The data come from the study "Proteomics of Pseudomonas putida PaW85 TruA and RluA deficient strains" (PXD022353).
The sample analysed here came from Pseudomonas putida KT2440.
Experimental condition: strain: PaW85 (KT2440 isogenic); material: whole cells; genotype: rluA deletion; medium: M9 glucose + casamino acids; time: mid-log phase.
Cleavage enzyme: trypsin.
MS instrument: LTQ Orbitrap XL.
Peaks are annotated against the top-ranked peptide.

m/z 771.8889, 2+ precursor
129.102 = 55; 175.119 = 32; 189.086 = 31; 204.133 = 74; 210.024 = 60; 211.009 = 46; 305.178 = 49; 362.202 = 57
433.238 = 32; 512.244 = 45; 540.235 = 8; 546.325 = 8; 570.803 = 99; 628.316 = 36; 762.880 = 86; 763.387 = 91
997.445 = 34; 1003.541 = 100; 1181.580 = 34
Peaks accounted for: 1003.541 -> y11, 570.803 -> y12++, 763.387 -> precursor-NH3++, 762.880 -> precursor-H2O++, 204.133 -> y2, 362.202 -> y4, 129.102 -> y1-H2O, 305.178 -> y3, 512.244 -> a5, 628.316 -> y13++, 1181.580 -> b12, 997.445 -> b10, 433.238 -> y5, 189.086 -> b2, 546.325 -> y6, 540.235 -> b5
Proposed peptide: TSVDHGTALDLAGTGK (confidence 99%)
Elemental formula: C64H107N19O25
Theoretical neutral mass: 1541.7686 Da
Precursor mass error: -3.4 ppm
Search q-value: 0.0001